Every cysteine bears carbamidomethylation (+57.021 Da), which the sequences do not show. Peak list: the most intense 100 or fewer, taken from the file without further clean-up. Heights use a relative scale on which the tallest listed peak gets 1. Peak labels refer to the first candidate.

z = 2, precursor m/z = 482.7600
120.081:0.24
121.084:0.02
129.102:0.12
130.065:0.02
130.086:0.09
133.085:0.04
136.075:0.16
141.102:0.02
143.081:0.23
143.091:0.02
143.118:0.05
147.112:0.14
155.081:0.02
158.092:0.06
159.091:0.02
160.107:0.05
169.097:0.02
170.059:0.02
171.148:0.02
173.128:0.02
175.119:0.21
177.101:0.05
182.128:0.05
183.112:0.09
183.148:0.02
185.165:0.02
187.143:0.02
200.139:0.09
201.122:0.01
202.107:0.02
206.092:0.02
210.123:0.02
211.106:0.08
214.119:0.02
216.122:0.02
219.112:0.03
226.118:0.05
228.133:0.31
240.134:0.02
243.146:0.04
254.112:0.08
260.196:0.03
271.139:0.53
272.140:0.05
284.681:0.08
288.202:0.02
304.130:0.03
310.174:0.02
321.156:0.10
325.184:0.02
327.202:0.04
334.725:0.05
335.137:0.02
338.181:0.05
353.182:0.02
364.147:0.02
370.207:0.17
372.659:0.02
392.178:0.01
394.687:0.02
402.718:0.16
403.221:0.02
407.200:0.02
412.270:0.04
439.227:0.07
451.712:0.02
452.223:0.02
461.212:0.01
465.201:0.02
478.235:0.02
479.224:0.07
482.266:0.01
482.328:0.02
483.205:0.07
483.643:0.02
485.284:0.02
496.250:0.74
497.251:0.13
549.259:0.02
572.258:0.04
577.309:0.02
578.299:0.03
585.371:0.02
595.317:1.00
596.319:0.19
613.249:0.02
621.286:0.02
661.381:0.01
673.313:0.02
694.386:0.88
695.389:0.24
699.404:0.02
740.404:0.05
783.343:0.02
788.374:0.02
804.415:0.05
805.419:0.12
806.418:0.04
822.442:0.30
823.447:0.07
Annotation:
175.12,y1
338.18,y2
439.23,y3
496.25,y4
595.32,y5
694.39,y6
822.44,y7
143.08,b1
271.14,b2
370.21,b3
158.09,y1-17
321.16,y2-17
478.24,y4-18
479.22,y4-17
577.31,y5-18
805.42,y7-17
402.72,y7-18^2+
254.11,b2-17
353.18,b3-17
243.15,a2
200.14,internal QV-28
228.13,internal QV
327.20,internal QVV
136.08,immonium Y
272.14,b2 13C
403.22,y7-18^2+ 13C
497.25,y4 13C
596.32,y5 13C
695.39,y6 13C
806.42,y7-17 13C
823.45,y7 13C
Assignment: (carb)-VQVVGTYR
Estimated confidence: 0.90
PTMs: carbamylation on the N-terminus
Monoisotopic mass: 963.5138 Da
Explained intensity: 72%
Backbone bonds with an ion: 7 of 7
Protein: DNA replication licensing factor MCM3 (MCM3, P25205)
Order not fixed by the main ion series: none

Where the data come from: The sample analysed here came from Homo sapiens. Recorded for this sample: run type: fraction series; strain: HEK293; material: cells; dose: 1 mg peptide; fraction: 04. The sample was digested using trypsin. Ions fragmented via HCD.